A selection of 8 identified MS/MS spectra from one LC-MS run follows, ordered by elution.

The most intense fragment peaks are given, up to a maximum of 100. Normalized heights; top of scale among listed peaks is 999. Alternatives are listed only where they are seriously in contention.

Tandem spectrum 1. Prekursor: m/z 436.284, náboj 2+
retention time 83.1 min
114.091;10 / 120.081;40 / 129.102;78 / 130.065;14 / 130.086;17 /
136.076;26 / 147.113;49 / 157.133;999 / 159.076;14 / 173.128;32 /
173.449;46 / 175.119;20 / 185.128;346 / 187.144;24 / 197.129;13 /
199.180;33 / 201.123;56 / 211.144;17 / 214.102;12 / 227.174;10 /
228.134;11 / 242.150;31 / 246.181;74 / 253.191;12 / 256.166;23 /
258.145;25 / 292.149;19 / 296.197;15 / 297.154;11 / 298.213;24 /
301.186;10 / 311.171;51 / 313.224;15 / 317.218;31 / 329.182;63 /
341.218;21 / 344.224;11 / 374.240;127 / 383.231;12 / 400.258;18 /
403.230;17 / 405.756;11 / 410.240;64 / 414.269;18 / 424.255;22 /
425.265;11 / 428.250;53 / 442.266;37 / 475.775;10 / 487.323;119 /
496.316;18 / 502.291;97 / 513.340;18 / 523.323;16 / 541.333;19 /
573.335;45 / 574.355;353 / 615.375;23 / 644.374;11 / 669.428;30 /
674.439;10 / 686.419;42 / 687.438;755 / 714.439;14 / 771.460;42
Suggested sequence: AILSIGAVK (99%)
Explained intensity: 76%; Taxon: Enterocloster citroniae
Identified fragments: {"y1": 147.113, "y2": 246.181, "y3": 317.218, "y4": 374.240, "y5": 487.323, "y6": 574.355, "y7": 687.438, "y7^2": 344.224, "b2": 185.128, "b3": 298.213, "y1-H2O": 129.102, "y1-NH3": 130.086, "y7-H2O": 669.428, "a2": 157.133, "int. LS-CO": 173.128, "int. IL-CO": 199.180, "int. LS": 201.123, "int. IL": 227.174, "int. GAV": 228.134, "int. IGA": 242.150, "int. SIG": 258.145, "int. SIGA": 329.182, "int. IGAV": 341.218}

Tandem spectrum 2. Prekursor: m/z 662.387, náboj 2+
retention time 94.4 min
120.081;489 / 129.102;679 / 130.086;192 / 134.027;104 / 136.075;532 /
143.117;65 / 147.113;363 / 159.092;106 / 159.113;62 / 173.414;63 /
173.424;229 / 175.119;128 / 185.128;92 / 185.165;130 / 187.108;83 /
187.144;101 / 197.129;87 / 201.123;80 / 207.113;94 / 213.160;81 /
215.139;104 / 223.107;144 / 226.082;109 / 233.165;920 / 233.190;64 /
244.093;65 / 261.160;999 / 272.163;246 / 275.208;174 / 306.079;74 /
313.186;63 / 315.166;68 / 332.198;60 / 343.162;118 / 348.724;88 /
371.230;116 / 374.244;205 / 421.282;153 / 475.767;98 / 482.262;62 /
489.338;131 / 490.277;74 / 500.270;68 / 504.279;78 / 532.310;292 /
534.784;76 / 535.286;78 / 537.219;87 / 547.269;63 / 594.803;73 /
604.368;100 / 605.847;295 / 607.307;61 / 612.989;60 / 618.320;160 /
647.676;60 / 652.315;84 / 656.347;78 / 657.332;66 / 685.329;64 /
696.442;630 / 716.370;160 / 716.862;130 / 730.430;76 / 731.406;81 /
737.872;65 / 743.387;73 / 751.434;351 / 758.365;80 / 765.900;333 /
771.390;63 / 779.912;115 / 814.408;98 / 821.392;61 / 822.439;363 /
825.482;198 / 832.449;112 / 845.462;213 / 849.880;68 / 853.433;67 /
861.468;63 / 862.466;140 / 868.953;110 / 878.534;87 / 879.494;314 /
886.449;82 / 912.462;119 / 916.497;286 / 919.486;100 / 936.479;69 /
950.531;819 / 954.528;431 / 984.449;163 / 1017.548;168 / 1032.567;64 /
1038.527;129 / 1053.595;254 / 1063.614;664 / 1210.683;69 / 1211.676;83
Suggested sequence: IFLAQFDTIKK (99%)
Explained intensity: 44%
Identified fragments: {"y1": 147.113, "y2": 275.208, "y4": 489.338, "y5": 604.368, "y6": 751.434, "y7": 879.494, "y8": 950.531, "y8^2": 475.767, "y9": 1063.614, "y9^2": 532.310, "y10": 1210.683, "y10^2": 605.847, "b2": 261.160, "b3": 374.244, "b8": 936.479, "y1-H2O": 129.102, "y1-NH3": 130.086, "y7-NH3": 862.466, "a2": 233.165, "int. LAQ": 313.186, "int. FLA": 332.198, "imm(F)": 120.081, "y10 M+1": 1211.676}
Probably mixed in: SAIVEEPPITLR/2 at m/z 662.88, with y1 175.119, b4 371.230, b5 500.270, y6 696.442, y7 825.482, y8 954.528, y9 1053.595

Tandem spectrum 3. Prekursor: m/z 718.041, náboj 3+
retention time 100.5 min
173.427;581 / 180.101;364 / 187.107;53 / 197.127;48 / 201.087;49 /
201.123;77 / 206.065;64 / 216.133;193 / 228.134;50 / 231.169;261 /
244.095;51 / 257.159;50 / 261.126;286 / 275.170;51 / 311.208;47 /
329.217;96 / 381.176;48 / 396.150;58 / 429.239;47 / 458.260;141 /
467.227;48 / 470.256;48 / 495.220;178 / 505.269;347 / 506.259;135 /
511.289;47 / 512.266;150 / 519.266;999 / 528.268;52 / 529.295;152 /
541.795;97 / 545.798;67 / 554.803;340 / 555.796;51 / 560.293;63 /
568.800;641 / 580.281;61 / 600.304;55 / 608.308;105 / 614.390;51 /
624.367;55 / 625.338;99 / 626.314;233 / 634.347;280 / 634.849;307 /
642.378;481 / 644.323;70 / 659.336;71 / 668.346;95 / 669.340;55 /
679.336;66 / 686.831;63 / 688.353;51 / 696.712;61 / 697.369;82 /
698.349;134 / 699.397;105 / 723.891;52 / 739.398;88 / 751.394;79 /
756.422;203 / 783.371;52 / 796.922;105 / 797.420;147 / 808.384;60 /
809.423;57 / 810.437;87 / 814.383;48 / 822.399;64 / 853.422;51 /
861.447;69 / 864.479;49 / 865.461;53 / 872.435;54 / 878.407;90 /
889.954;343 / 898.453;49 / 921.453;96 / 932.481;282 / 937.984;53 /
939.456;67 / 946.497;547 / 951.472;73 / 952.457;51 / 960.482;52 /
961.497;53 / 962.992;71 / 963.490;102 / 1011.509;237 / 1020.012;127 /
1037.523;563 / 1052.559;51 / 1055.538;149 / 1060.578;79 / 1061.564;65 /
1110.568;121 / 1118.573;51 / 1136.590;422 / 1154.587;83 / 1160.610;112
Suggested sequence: IM[Oxidation]LGEFGQTVKPFNAEVQK (99%)
Explained intensity: 15%
Identified fragments: {"y2": 275.170, "y6": 688.353, "y8": 932.481, "y9": 1060.578, "y14^2": 796.922, "y15^2": 861.447, "y17^2": 946.497, "y18^2": 1020.012, "b2": 261.126, "y2-H2O": 257.159, "y17-NH3^2": 937.984, "y18-NH3^2": 1011.509, "b2-CH4SO": 197.127, "y14^2 M+1": 797.420}

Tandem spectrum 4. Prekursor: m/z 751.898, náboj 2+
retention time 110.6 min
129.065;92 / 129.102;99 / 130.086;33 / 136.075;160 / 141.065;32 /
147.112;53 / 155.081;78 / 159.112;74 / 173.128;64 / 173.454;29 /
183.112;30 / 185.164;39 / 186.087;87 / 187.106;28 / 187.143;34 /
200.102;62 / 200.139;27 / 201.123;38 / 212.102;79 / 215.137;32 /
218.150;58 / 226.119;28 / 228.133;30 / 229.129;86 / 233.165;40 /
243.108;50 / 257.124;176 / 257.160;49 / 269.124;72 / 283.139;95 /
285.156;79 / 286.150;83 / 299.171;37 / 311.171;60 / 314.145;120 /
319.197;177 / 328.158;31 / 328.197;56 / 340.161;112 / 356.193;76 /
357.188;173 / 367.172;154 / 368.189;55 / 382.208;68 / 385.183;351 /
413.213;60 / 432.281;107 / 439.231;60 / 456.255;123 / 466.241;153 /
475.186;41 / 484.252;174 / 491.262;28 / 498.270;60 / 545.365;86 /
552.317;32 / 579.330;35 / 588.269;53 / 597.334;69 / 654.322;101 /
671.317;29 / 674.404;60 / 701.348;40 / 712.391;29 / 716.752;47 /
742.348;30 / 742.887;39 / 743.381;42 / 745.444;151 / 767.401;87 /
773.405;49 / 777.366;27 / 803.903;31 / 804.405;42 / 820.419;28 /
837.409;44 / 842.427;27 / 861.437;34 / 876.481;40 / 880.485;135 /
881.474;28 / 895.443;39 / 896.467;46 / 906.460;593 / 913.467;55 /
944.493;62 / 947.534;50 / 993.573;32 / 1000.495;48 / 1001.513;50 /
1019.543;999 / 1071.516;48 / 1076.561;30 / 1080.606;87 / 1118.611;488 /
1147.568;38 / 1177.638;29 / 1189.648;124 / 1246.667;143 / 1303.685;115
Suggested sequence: GAAGGAVLC[+58.0055]AELLTAK (90%)
Identified fragments: {"y1": 147.112, "y2": 218.150, "y3": 319.197, "y4": 432.281, "y5": 545.365, "y6": 674.404, "y7": 745.444, "y8": 906.460, "y9": 1019.543, "y10": 1118.611, "y11": 1189.648, "y12": 1246.667, "y13": 1303.685, "b2": 129.065, "b3": 200.102, "b4": 257.124, "b5": 314.145, "b6": 385.183, "b7": 484.252, "b8": 597.334, "b12": 1071.516, "y1-H2O": 129.102, "y1-NH3": 130.086, "y2-H2O": 200.139, "y2-NH3": 201.123, "b6-H2O": 367.172, "b7-H2O": 466.241, "b8-H2O": 579.330, "a4": 229.129, "a5": 286.150, "a6": 357.188, "a7": 456.255, "precursor-H2O^2": 742.887, "precursor-NH3^2": 743.381, "int. AGG": 186.087, "int. LT-CO": 187.143, "int. LT": 215.137, "int. GAV": 228.133, "int. GGAV": 285.156, "int. LC[+58.0055]AE": 475.186}

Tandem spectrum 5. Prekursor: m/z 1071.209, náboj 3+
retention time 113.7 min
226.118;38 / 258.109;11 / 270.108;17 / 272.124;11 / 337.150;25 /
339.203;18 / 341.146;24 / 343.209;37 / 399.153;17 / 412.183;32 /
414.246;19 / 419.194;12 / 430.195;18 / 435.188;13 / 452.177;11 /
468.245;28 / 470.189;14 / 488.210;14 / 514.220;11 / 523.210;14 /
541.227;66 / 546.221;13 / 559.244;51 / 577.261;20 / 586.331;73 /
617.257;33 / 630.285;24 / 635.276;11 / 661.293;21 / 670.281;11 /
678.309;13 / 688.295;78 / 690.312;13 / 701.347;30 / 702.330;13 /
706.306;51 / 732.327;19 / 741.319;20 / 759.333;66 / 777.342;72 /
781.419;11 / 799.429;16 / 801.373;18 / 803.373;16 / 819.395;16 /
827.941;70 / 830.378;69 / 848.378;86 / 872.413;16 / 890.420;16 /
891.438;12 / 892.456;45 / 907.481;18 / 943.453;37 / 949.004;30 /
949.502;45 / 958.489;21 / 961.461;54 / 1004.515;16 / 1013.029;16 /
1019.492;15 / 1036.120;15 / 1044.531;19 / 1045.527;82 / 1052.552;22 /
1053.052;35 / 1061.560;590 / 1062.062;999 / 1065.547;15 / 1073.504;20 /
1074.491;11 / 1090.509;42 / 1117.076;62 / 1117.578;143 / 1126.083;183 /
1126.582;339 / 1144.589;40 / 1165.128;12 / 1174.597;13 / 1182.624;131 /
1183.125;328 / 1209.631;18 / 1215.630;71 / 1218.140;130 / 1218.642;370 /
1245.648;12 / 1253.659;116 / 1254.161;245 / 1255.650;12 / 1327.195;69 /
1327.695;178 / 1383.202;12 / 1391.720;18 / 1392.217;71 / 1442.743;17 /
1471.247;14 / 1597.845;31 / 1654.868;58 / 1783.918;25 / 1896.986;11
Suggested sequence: AAEGTEFAALEPQLEGPTALAVSKEDATAPAR (99%)
Explained intensity: 86%
Identified fragments: {"y3": 343.209, "y4": 414.246, "y6": 586.331, "y9": 958.489, "y10": 1045.527, "y11": 1144.589, "y12": 1215.630, "y16": 1597.845, "y16^2": 799.429, "y17": 1654.868, "y17^2": 827.941, "y18": 1783.918, "y18^2": 892.456, "y19": 1896.986, "y19^2": 949.004, "y20^2": 1013.029, "y21^2": 1061.560, "y22^2": 1126.083, "y23^2": 1182.624, "y24^2": 1218.140, "y25^2": 1253.659, "y26^2": 1327.195, "y27^2": 1391.720, "b3": 272.124, "b5": 430.195, "b7": 706.306, "b8": 777.342, "b9": 848.378, "b10": 961.461, "b11": 1090.509, "y11-H2O": 1126.582, "y20-NH3^2": 1004.515, "y21-H2O^2": 1052.552, "y21-NH3^2": 1053.052, "y22-H2O^2": 1117.076, "y22-NH3^2": 1117.578, "y24-NH3^2": 1209.631, "y27-NH3^2": 1383.202, "b5-H2O": 412.183, "b6-H2O": 541.227, "b7-H2O": 688.295, "b8-H2O": 759.333, "b10-H2O": 943.453, "a7": 678.309, "int. PQ": 226.118, "int. AEG": 258.109, "int. PQL": 339.203, "int. EFAA": 419.194, "int. GTEF": 435.188, "int. LEPQ": 468.245, "y19^2 M+1": 949.502, "y21^2 M+1": 1062.062, "y23^2 M+1": 1183.125, "y24^2 M+1": 1218.642, "y25^2 M+1": 1254.161, "y26^2 M+1": 1327.695}

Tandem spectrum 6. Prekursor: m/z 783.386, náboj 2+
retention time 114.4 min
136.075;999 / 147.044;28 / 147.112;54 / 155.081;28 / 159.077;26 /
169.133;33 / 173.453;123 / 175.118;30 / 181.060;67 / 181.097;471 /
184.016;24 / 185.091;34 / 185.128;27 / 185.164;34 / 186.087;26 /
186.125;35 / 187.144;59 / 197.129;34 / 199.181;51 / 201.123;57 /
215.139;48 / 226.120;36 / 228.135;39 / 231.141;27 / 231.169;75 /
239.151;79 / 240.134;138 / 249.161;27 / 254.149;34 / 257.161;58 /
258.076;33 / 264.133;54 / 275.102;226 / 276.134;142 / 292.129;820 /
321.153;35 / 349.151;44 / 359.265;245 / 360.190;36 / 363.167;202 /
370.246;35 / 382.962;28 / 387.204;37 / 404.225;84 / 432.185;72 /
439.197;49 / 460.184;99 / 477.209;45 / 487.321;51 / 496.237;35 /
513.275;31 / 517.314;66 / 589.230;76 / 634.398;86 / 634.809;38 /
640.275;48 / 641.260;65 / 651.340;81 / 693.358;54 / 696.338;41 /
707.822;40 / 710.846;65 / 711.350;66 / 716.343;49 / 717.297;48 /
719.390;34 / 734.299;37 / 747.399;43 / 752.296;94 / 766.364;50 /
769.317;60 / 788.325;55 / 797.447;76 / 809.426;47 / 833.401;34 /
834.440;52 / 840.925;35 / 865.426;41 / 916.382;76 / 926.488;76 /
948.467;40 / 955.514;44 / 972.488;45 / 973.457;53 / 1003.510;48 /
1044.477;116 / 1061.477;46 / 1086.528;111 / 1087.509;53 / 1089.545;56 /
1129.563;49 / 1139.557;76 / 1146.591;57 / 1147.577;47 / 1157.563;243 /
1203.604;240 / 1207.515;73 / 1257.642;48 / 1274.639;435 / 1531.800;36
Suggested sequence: YQAGGYEYFQKLV (99%)
Explained intensity: 53%; Taxon: [Clostridium] asparagiforme
Identified fragments: {"y2": 231.169, "y3": 359.265, "y4": 487.321, "y5": 634.398, "y6": 797.447, "y7": 926.488, "y8": 1089.545, "y9": 1146.591, "y10": 1203.604, "y11": 1274.639, "b2": 292.129, "b3": 363.167, "b5": 477.209, "b6": 640.275, "b7": 769.317, "b10": 1207.515, "y9-NH3": 1129.563, "b2-NH3": 275.102, "b5-NH3": 460.184, "b7-NH3": 752.296, "b12-NH3^2": 716.343, "a2": 264.133, "int. AGG": 186.087, "int. QK": 257.161, "int. FQ": 276.134, "int. AGGY": 349.151, "int. QKL": 370.246, "int. YFQ": 439.197, "int. FQKL": 517.314, "imm(Y)": 136.075}

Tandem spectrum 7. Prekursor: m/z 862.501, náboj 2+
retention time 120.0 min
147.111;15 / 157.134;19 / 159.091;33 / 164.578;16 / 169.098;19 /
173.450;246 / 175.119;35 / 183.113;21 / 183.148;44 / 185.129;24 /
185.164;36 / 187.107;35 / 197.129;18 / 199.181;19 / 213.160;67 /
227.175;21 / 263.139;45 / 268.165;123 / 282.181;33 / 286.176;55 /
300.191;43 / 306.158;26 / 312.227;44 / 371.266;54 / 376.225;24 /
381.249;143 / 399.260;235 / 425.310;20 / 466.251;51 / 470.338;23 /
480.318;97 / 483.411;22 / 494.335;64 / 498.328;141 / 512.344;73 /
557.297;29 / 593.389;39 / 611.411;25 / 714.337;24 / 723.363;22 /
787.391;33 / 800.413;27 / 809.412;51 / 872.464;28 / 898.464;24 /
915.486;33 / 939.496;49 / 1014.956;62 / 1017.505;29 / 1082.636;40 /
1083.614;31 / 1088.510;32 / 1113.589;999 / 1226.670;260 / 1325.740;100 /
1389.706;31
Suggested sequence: VSVLVIPTNEELAIAR (90%)
Explained intensity: 68%; Taxon: Enterocloster citroniae
Identified fragments: {"y1": 175.119, "y8": 915.486, "y10": 1113.589, "y10^2": 557.297, "y11": 1226.670, "y12": 1325.740, "b2": 187.107, "b3": 286.176, "b4": 399.260, "b5": 498.328, "b6": 611.411, "y8-NH3": 898.464, "b2-H2O": 169.098, "b3-H2O": 268.165, "b4-H2O": 381.249, "b5-H2O": 480.318, "a4": 371.266, "int. LA-CO": 157.134, "int. LA": 185.129, "int. VL-CO": 185.164, "int. VL": 213.160, "int. SVL-H2O": 282.181, "int. SVL": 300.191, "int. VLV": 312.227, "int. VLVI": 425.310}

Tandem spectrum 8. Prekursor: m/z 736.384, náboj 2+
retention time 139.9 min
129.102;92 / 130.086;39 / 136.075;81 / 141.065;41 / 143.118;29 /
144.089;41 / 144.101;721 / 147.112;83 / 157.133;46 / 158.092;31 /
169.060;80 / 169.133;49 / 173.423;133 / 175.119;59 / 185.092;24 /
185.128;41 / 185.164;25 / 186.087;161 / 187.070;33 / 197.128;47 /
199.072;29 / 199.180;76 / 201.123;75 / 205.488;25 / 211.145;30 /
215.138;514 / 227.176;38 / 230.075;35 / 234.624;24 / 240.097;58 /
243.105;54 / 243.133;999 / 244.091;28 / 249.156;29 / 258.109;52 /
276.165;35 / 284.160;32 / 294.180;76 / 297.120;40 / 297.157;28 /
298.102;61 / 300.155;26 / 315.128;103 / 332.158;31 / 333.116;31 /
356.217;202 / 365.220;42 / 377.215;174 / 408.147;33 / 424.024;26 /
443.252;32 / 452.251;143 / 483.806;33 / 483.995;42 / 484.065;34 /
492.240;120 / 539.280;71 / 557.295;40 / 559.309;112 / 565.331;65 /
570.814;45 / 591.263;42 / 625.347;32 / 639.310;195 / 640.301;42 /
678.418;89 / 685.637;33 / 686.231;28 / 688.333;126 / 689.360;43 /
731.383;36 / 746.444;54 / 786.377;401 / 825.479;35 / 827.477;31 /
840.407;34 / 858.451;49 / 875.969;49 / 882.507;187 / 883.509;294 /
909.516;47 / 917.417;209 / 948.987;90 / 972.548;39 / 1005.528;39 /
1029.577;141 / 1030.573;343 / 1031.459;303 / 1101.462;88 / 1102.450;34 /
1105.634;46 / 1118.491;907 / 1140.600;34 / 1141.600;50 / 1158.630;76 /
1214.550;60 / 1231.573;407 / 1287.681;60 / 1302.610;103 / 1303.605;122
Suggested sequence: ANEQFGFLLSAFK (90%)
Explained intensity: 15%; Taxon: Enterocloster hominis
Identified fragments: {"y1": 147.112, "y2": 294.180, "y3": 365.220, "y4": 452.251, "y5": 565.331, "y6": 678.418, "y7": 825.479, "y8": 882.507, "y9": 1029.577, "b2": 186.087, "b3": 315.128, "y1-H2O": 129.102, "y1-NH3": 130.086, "y10-NH3": 1140.600, "y10-NH3^2": 570.814, "b2-NH3": 169.060, "b3-H2O": 297.120, "b3-NH3": 298.102, "a2": 158.092}

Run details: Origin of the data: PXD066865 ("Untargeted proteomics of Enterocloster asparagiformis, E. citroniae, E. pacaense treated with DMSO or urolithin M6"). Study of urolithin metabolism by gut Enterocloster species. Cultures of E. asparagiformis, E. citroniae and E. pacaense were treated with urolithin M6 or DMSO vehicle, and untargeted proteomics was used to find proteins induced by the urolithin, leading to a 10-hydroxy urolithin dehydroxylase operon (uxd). Experimental condition: material: cell lysate; treatment: vehicle (DMSO); time: 4 h. Cleavage enzyme: trypsin. Instrument for these spectra: Orbitrap Fusion.